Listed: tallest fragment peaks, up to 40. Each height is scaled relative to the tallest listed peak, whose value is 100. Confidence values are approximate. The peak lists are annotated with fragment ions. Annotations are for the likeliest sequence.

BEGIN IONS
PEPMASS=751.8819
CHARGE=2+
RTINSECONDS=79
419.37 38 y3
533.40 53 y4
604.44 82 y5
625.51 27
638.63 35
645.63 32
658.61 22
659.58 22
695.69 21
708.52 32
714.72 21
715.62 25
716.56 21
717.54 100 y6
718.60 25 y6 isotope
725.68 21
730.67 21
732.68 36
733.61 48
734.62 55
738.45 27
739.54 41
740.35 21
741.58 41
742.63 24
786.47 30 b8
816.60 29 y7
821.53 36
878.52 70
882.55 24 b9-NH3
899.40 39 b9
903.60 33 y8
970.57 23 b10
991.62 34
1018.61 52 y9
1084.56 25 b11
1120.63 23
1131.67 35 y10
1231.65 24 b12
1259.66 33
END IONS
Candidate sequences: {"NAGELDSVLANFPR": 0.99}
Modified residues: none; Molecular formula: C65H103N19O22; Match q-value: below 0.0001

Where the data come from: For digestion, trypsin was used. The instrument in this experiment was LTQ Orbitrap Velos. The fragment scans are low resolution (about ±0.5 m/z).